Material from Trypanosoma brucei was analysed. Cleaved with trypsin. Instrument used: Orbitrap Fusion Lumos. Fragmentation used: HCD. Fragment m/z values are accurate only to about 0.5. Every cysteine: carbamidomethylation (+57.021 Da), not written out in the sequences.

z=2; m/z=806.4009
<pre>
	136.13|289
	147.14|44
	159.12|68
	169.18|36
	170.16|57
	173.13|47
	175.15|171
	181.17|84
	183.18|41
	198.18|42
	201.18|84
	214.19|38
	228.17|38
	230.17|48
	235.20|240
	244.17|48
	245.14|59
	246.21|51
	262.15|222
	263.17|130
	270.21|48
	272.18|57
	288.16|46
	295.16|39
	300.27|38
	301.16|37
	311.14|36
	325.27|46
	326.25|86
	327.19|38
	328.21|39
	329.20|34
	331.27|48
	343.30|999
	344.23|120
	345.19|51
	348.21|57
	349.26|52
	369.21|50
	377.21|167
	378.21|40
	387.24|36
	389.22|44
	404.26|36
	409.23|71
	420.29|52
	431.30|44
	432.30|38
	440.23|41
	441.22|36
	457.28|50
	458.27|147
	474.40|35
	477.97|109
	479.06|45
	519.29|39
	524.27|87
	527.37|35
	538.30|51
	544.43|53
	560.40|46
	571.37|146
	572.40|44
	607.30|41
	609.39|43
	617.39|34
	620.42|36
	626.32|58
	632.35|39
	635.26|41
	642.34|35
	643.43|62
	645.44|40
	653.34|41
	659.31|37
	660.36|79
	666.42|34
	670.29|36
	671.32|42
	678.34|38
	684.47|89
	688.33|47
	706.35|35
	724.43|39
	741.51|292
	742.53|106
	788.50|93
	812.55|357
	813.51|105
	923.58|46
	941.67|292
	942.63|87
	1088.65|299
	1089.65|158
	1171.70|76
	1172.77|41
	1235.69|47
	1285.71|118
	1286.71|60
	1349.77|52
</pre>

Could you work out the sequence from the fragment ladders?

For the precursor at m/z 806.4009 in charge state 2+, the neutral mass is 1610.787 Da.

The y series goes from the C-terminus, and its starting value is water plus a proton (19.018):
y1 175.15: +156.13 = R
y3 343.30: +168.15 = a gap that may be A + P (this step gives no order)
y4 458.27: +114.97 = D
y5 571.37: +113.10 = L/I
y6 684.47: +113.10 = L/I
y7 741.51: +57.04 = G
y8 812.55: +71.04 = A
y9 941.67: +129.12 = E
y10 1088.65: +146.98 = F
y11 1235.69: +147.04 = perhaps F, or M(+15.99)
Final y -> MH+: 376.10 = a gap (residues unknown)

The b series goes from the N-terminus, and its starting value is a proton (1.007):
b2 263.17: +262.16 = a gap that may be D + F, or D + M(+15.99), or M + M, or V + Y (this step gives no order)
b3 377.21: +114.04 = N
b4 524.27: +147.06 = perhaps F, or M(+15.99)
b5 671.32: +147.05 = F

Reading, N- to C-terminus: [262.16 Da]N[147.06 Da]FEAGLLD[168.15 Da]R (unresolved stretches are given as masses). L stands for leucine or isoleucine, which have the same mass.

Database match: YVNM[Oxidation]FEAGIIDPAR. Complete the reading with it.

- YV: calculated 262.132, observed 262.16
- M[Oxidation]: calculated 147.035, observed 147.06
- PA: calculated 168.090, observed 168.15
Calculated mass 1610.776 Da; observed 1610.787 Da.

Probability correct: 99%
Assignments:
- 175.15: y1
- 343.30: y3
- 458.27: y4
- 571.37: y5
- 684.47: y6
- 741.51: y7
- 812.55: y8
- 941.67: y9
- 1088.65: y10
- 1235.69: y11
- 263.17: b2
- 377.21: b3
- 524.27: b4
- 671.32: b5
- 228.17: y2-H2O
- 325.27: y3-H2O
- 326.25: y3-NH3
- 724.43: y7-NH3
- 923.58: y9-H2O
- 245.14: b2-H2O
- 653.34: b5-H2O
- 235.20: a2
- 643.43: a5
- 378.21: b3+i
- 572.40: y5+i
- 742.53: y7+i
- 813.51: y8+i
- 942.63: y9+i
- 1089.65: y10+i